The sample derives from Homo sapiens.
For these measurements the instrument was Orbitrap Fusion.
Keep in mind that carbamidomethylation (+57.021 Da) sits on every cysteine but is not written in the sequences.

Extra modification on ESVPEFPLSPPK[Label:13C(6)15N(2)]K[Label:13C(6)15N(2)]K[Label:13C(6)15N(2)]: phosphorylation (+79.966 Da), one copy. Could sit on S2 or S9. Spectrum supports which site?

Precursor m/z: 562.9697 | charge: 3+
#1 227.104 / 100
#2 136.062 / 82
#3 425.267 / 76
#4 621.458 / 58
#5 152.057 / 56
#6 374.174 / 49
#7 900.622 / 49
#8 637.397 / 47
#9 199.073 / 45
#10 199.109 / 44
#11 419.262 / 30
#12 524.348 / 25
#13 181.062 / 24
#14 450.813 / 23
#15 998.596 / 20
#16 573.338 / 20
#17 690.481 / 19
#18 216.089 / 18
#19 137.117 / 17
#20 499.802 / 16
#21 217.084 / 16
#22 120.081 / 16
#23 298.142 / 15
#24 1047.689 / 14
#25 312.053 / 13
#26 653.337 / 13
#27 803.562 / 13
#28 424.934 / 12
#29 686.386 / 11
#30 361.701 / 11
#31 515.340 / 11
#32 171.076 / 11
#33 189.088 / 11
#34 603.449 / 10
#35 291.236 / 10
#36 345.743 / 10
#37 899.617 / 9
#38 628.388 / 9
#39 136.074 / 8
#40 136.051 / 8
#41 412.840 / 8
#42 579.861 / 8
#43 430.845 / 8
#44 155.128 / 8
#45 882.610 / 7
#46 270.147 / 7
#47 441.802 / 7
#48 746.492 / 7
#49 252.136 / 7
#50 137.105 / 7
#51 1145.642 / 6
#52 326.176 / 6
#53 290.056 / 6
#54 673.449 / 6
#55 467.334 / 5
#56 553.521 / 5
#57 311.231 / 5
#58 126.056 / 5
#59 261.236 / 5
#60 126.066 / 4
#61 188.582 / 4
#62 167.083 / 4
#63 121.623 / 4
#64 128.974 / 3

Localized to S9: ESVPEFPLS[Phospho]PPK[Label:13C(6)15N(2)]K[Label:13C(6)15N(2)]K[Label:13C(6)15N(2)]. Localization to S9 is in line with y8^2+ at 499.802, y9^2+ at 573.338 and y8 at 998.596; localization to S2 is not.

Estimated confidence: firm
Annotated peaks: Imm-F 120.081, y1-18 137.117, y1 155.128, a2 189.088, b2-18 199.073, b2 217.084, y2 291.236, b3-18 298.142, y5^2+ 311.231, internal VPE 326.176, y6-98^2+ 345.743, internal PEF 374.174, y8-98^2+ 450.813, internal PPK[Label:13C(6)15N(2)]K[Label:13C(6)15N(2)] 467.334, y8^2+ 499.802, y9-98^2+ 524.348, y9^2+ 573.338, y5 621.458, y11-98^2+ 637.397, y11^2+ 686.386, y6-98 690.481, y7-98 803.562, y8-98 900.622, y8 998.596, y9-98 1047.689